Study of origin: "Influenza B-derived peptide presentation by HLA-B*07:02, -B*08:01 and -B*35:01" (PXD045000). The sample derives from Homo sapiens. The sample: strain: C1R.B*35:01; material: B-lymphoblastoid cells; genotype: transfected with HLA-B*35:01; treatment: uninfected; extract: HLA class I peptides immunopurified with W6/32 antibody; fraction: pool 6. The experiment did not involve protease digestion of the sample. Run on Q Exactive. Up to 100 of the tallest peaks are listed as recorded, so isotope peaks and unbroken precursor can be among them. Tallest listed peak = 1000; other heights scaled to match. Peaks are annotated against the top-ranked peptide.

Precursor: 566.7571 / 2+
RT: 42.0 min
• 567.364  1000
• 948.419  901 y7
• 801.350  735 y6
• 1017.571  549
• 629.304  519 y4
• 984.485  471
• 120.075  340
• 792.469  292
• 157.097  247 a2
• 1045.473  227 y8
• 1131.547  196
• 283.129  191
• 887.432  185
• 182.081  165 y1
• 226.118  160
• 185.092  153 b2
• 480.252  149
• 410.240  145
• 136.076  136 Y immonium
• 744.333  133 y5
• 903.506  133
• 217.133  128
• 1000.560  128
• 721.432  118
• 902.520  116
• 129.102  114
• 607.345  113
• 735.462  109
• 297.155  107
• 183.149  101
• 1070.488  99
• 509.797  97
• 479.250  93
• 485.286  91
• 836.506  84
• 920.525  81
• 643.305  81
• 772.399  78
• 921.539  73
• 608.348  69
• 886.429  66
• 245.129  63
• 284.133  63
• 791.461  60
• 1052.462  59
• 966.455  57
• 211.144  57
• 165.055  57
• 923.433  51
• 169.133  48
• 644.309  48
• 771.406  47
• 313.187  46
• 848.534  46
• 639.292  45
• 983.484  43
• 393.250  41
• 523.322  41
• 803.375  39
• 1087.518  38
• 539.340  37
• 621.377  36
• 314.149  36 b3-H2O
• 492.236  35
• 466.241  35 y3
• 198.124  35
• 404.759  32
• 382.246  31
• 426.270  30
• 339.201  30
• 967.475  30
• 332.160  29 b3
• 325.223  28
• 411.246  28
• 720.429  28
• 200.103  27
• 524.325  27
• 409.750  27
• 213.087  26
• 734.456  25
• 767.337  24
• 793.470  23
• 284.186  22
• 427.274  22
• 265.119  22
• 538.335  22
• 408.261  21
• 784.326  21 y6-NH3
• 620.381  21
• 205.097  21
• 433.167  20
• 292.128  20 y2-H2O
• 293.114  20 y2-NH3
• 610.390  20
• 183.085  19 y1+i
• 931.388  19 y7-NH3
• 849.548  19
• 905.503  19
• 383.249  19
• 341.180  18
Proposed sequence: SPFGDYRQY
Conf.: 0.99
Calculated monoisotopic mass: 1131.4985 Da | Mass error: +1.0 ppm | Backbone bonds with an ion: 7 of 8 | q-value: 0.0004 | From protein: Mitochondrial import inner membrane translocase subunit Tim17-A (TIMM17A, Q99595) | Protein positions: 162-170 | Protein's organism: Homo sapiens
Likely interfering peptide: LPQAIKPVTY (2+), giving b2 211.144, y2 283.129, b3 339.201, b4 410.240, y4 479.250, b5 523.322, y5 607.345, y6 720.429, y7 791.461